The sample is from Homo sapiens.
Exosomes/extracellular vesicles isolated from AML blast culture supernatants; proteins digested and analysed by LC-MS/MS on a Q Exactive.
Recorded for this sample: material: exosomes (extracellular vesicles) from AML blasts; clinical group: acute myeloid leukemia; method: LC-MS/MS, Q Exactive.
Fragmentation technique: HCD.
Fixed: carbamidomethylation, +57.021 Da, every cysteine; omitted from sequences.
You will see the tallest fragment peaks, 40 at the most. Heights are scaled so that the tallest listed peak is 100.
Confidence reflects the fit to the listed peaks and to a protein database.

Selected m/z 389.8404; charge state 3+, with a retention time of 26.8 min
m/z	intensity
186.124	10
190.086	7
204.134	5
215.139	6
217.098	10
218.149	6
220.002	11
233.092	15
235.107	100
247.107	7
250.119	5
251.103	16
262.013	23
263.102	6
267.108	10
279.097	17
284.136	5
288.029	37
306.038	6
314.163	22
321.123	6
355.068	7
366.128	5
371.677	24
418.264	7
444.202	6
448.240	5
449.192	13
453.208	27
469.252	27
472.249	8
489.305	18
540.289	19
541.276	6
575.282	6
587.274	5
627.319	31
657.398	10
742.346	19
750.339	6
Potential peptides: {"DFYDSAGKQH": "very strong"}
Formula: C51H70N14O18
Error: +0.1 ppm
Explained intensity: 60%
Backbone bonds with an ion: 6 of 9
From protein: Lysosomal Pro-X carboxypeptidase (PRCP, P42785)
Taxon: Homo sapiens
Measured neutral mass: 1166.499 Da
Ion assignments: 284.136 is y2, 469.252 is y4, 540.289 is y5, 627.319 is y6, 314.163 is y6^2+, 742.346 is y7, 371.677 is y7^2+, 453.208 is y8^2+, 263.102 is b2, 267.108 is y2-NH3, 444.202 is y8-H2O^2+, 235.107 is a2, 186.124 is internal-GK, 251.103 is internal-YD-CO, 279.097 is internal-YD, 366.128 is internal-YDS